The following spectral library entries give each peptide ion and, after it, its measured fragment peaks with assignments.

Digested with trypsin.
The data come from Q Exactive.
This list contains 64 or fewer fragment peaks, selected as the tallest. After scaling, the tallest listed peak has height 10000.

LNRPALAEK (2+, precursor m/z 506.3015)
	101.072:2000
	102.056:3899 E immonium
	110.072:3201
	112.088:500 R-NH3 immonium
	114.128:500
	120.081:3601
	129.103:7998 y1-H2O
	130.087:5801 y1-NH3
	133.061:500
	136.076:2400
	147.113:10000 y1
	147.123:500
	155.082:800
	175.119:600
	207.114:1500
	213.087:600
	219.150:3501
	228.135:700 b2
	230.114:7100
	235.109:600
	240.135:1100
	247.145:800
	258.145:3799 y2-H2O
	276.157:2000 y2
	287.137:2200
	293.115:1300
	347.194:1500 y3
	368.728:500 b7²⁺
	384.237:1600 b3
	411.860:700
	419.168:600
	438.184:400
	442.278:600
	497.296:1400 precursor-H2O²⁺
	499.301:500
	514.265:500
	552.329:500 b5
	591.783:600
	628.372:700 y6
	665.417:2000 b6
	697.385:400
	708.455:1500 a7
	725.373:600
	736.448:5098 b7
	766.413:1400
	782.399:2000
	837.499:1400 a8
	865.492:4900 b8
	883.503:800
	913.478:600
Confidence in the match: confident